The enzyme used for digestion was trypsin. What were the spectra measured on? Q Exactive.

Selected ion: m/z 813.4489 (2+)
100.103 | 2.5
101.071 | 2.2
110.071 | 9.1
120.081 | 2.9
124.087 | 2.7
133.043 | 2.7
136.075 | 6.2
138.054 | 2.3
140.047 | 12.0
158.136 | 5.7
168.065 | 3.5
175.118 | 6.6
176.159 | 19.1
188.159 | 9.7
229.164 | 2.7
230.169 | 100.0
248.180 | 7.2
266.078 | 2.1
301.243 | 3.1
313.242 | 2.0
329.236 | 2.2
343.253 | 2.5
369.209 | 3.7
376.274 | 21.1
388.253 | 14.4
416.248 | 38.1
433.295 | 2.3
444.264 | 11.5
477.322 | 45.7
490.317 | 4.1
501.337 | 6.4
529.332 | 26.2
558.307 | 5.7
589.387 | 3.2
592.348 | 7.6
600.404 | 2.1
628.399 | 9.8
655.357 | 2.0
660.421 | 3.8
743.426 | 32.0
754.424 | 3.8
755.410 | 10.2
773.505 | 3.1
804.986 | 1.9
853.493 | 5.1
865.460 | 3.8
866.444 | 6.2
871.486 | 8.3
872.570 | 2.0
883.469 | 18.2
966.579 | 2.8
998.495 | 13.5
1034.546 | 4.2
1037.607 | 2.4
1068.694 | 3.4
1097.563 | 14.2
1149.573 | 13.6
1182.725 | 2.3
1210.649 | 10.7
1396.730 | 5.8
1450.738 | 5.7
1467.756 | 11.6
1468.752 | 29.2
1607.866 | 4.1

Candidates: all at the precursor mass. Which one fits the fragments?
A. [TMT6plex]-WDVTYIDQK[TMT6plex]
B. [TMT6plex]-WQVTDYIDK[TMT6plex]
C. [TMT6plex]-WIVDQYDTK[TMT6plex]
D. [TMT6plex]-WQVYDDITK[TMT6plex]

C
Matches among the b and y ions: 3 for A, 3 for B, 15 for C and 5 for D.

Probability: 99%
Peak labels: Imm-Q (101.071); Imm-Y (136.075); whole tag (230.169); y1 (376.274); a1 (388.253); b1 (416.248); y2 (477.322); a2 (501.337); b2 (529.332); y3 (592.348); a3 (600.404); b3 (628.399); b4 (743.426); y4 (755.410); y5-H2O (865.460); y5-NH3 (866.444); b5 (871.486); y5 (883.469); y6 (998.495); b6 (1034.546); y7 (1097.563); b7 (1149.573); y8 (1210.649)